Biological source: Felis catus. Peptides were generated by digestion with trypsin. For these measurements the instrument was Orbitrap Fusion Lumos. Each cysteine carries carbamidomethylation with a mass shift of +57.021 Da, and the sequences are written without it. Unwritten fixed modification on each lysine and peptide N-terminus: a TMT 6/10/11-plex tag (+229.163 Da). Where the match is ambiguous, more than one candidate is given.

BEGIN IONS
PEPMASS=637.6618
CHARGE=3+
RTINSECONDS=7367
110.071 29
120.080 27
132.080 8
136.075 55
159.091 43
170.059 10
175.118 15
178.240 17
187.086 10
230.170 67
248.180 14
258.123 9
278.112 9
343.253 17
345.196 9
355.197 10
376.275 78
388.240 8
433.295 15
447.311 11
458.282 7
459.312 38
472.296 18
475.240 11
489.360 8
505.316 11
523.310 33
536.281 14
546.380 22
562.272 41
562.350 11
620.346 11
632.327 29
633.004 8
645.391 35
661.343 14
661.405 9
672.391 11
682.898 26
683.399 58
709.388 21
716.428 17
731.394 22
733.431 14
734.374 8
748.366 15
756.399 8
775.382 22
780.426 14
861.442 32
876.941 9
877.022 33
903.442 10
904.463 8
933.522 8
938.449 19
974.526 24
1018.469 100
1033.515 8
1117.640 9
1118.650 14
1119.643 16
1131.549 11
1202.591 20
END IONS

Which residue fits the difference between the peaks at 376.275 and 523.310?
Delta = 147.035; match: methionine (M) with oxidation (residue mass 147.035).

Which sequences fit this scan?
IECVGDDIAWM[Oxidation]K, probability 0.99

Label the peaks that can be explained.
376.28 y1, 523.31 y2, 709.39 y3, 355.20 y3(2+), 780.43 y4, 343.25 b1, 472.30 b2, 632.33 b3, 731.39 b4, 903.44 b6, 1018.47 b7, 1131.55 b8, 1202.59 b9, 459.31 y2-CH4SO, 645.39 y3-CH4SO, 716.43 y4-CH4SO, 159.09 imm(W), 230.17 whole tag

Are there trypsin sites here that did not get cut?
None present.

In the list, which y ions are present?
y1, y2, y3 and y4.

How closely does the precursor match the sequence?
From the calculated m/z, 637.6634, an error of -2.5 ppm follows.

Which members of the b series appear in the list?
b1, b2, b3, b4, b6, b7, b8 and b9.